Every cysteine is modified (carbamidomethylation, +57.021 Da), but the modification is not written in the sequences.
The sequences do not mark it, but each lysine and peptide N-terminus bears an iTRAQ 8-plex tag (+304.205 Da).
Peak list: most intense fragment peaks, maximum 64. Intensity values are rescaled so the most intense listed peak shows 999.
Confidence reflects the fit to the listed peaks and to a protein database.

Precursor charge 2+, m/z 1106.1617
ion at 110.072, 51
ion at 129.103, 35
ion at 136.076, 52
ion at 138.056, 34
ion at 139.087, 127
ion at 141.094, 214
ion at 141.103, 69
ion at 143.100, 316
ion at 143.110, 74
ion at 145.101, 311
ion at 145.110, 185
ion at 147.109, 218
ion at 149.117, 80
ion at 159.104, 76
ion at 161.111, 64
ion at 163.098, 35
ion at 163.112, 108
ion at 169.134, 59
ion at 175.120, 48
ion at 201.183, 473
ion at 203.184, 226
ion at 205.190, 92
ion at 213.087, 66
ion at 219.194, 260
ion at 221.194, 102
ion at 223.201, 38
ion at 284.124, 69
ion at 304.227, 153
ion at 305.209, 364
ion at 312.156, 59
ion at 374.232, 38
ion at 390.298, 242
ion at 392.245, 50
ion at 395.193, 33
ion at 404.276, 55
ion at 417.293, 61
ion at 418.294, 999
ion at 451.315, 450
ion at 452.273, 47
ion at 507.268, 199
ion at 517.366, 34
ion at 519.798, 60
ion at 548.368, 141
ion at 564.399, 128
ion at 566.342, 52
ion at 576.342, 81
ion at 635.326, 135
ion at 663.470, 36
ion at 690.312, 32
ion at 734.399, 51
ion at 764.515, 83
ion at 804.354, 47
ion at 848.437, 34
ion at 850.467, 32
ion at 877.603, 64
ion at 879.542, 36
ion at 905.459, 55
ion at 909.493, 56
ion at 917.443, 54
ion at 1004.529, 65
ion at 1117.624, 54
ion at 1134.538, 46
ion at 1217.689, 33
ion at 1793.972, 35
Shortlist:
* IPVDTYNNILTVLK (0.90)
PTMs: only the fixed ones | Chemical formula: C88[13C]14H171N23[15N]2O28 | Precursor mass error: -2.1 ppm | Share of listed intensity explained: 32% | Bonds covered: 6 of 13 | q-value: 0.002 | Species: Homo sapiens | Residues the ladder does not order: P2-I9
Explained peaks: 136.076 -> immonium Y | 305.209 -> tag ion | 312.156 -> int. PVD | 390.298 -> a(1) | 418.294 -> b(1) | 451.315 -> y(1) | 564.399 -> y(2) | 663.470 -> y(3) | 764.515 -> y(4) | 877.603 -> y(5)

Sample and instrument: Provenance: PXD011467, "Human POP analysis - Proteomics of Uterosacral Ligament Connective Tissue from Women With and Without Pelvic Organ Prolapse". Material from Homo sapiens was analysed. Recorded for this sample: material: uterosacral ligament connective tissue. Digest: trypsin. Instrument for these spectra: Q Exactive.